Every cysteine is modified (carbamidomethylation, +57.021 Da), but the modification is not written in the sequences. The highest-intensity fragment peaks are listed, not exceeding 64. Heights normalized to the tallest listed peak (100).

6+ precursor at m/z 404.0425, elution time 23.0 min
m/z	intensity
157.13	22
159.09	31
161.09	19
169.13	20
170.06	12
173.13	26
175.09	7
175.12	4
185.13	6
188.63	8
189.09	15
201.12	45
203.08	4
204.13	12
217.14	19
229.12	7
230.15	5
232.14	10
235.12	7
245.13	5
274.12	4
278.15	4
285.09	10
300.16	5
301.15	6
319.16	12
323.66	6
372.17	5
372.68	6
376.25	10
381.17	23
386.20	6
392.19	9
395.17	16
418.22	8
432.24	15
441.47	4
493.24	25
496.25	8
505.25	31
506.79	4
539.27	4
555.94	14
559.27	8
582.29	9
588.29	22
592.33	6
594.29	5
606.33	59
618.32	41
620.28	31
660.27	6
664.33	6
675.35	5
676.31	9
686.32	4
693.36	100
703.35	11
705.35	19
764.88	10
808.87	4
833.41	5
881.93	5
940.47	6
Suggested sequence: IMALDLPHGGHLSHGYQTDTKK
Estimated confidence: 90%
PTMs: none; Chemical formula: C106H167N31O32S; Error: -0.0 ppm; Bonds covered: 9 of 21; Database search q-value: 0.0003; Observed mass: 2418.211 Da; Residues whose order the peaks leave open: I1-M2, A3-L4, D5-L6, G9-S13, G15-Q17, T18-D19, T20-K22
Peak identities:
188.63	y3^2
217.14	a2
245.13	b2
376.25	y3
539.27	y9^2
555.94	y15^3
588.29	y16^3
592.33	y5
664.33	y18^3
764.88	y14^2
833.41	y15^2
881.93	y16^2
940.47	y8

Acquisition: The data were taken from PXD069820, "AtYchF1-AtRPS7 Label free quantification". This one is from Arabidopsis thaliana. Recorded for this sample: material: whole seedlings; time: 11 days old. Proteins were digested with trypsin. The fragmentation method was HCD, and the measurements were made on Orbitrap Fusion Lumos.